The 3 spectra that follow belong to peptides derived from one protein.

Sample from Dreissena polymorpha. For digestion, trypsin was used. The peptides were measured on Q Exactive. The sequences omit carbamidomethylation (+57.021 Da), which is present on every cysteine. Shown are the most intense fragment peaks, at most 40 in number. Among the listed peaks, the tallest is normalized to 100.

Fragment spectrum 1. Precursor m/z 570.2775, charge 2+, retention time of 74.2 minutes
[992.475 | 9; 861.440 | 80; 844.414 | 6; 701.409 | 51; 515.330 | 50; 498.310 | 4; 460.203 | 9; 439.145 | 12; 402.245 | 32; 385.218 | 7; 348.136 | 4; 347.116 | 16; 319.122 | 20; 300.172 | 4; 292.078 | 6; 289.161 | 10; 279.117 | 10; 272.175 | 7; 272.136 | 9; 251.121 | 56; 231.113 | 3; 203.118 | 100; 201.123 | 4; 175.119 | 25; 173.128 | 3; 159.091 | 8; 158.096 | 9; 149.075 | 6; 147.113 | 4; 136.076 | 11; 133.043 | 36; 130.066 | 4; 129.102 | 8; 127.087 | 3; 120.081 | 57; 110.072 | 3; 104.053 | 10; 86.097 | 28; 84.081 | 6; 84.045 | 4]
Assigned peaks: y1 = 175.12, y2 = 289.16, y3 = 402.25, y4 = 515.33, y5 = 701.41, y6 = 861.44, y7 = 992.48, b2 = 279.12, b3 = 439.15, y2-NH3 = 272.14, y3-NH3 = 385.22, y6-NH3 = 844.41, a2 = 251.12, internal-WI-CO = 272.18, internal-MC = 292.08, internal-WI = 300.17, internal-CW-CO = 319.12, internal-CW = 347.12, internal-CWI = 460.20, immonium L/I = 86.10, immonium M = 104.05, immonium F = 120.08, immonium C(cam) = 133.04, immonium W = 159.09
Candidates:
- FMCWILNR (0.99)

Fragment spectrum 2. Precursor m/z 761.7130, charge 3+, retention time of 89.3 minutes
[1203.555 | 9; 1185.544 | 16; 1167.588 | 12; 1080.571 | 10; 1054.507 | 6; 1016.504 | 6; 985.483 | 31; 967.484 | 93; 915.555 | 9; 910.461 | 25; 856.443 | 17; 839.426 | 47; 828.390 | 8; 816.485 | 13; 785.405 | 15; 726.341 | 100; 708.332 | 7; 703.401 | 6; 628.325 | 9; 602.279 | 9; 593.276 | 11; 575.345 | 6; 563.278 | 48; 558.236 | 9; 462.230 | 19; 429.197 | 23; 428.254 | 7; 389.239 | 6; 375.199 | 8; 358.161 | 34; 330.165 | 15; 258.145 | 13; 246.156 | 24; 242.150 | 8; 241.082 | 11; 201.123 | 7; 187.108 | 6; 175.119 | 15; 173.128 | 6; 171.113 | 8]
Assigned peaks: y1 = 175.12, y2 = 246.16, y3 = 375.20, y4 = 462.23, y5 = 563.28, y6 = 726.34, y7 = 839.43, y8 = 910.46, y9 = 967.48, y10 = 1080.57, y11 = 1167.59, b3 = 358.16, b4 = 429.20, b5 = 558.24, b7 = 785.41, b8 = 856.44, b9 = 985.48, b11 = 1203.56, b11++ = 602.28, y6-H2O = 708.33, b2-H2O = 241.08, b11-H2O = 1185.54, b11-H2O++ = 593.28, a3 = 330.17, internal-VA = 171.11, internal-SL-CO = 173.13, internal-SL = 201.12, internal-LGA = 242.15, internal-EK = 258.15
Candidates:
- [Acetyl]-TDVAEKVAEMSLGALYTSEAR (0.99)

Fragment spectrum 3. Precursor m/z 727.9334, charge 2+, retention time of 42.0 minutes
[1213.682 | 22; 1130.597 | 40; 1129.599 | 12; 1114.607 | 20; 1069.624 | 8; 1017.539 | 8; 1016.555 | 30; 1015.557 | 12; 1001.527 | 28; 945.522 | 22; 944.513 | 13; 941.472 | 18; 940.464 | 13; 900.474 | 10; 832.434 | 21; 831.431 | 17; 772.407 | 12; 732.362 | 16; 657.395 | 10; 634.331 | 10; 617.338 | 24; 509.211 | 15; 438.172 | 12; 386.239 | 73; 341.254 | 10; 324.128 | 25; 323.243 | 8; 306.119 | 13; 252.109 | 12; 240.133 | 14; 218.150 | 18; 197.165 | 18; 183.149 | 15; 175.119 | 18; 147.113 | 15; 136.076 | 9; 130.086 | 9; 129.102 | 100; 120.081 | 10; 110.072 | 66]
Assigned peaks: y1 = 147.11, y2 = 218.15, y4 = 386.24, y7 = 657.40, y9 = 900.47, y10 = 1001.53, y11 = 1114.61, y12 = 1213.68, b3 = 341.25, b10 = 1069.62, y1-H2O = 129.10, y1-NH3 = 130.09, b3-H2O = 323.24, internal-PAA = 240.13
Candidates:
- KIVLTQDASLPAAK (0.99)

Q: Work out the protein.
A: Asparagine--tRNA ligase, cytoplasmic (DPMN_115453, A0A9D4QSH3).

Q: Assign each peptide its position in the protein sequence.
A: TDVAEKVAEMSLGALYTSEAR (2-22), KIVLTQDASLPAAK (109-122), FMCWILNR (532-539).

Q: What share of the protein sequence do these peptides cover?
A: 8%, that is 43 of 557 residues.